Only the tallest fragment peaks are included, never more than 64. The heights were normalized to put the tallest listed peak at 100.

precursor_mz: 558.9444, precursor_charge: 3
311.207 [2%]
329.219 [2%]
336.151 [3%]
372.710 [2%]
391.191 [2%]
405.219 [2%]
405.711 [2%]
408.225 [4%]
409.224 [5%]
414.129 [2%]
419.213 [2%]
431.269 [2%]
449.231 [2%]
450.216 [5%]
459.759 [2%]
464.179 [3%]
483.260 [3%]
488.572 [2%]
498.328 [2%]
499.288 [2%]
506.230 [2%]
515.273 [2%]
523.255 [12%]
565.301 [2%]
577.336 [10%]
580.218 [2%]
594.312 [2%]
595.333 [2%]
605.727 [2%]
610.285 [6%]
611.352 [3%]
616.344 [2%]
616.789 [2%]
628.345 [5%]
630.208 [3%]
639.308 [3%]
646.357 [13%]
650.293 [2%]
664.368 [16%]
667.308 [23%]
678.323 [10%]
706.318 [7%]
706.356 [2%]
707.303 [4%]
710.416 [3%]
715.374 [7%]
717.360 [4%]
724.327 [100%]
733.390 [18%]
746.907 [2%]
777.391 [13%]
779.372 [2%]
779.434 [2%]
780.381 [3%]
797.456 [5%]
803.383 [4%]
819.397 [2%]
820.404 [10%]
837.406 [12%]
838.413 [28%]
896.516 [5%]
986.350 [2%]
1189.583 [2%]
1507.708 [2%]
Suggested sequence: SKLTFSC(+71.04)LGGSDNFK
Reliability: 0.99
Modifications: propionamide on C7 | Precursor error: +1.8 ppm | Share of listed intensity explained: 63% | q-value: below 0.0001 | Protein: Prostaglandin E synthase 3 (PTGES3, Q15185) | Taxon: Homo sapiens | Stretches of unproven order: S1-L3, T4-F5, N13-K15
Annotated peaks:
311.207 b3-18
329.219 b3
408.225 y3
419.213 y8^2+
464.179 internal SDNF
506.230 y9^2+
523.255 y4
577.336 b5
610.285 y5
646.357 b6-18
664.368 b6
667.308 y6
706.318 y7-18
707.303 y7-17
724.327 y7
819.397 y8-18
820.404 b7-18
837.406 y8
838.413 b7

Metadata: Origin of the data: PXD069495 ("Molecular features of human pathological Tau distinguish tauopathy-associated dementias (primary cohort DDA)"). Species of origin: Homo sapiens. Sample details: material: cerebral cortex; clinical group: Alzheimer disease; extract: sarkosyl-insoluble fraction. Proteins were cut into peptides with trypsin. Analysis was carried out on timsTOF Pro.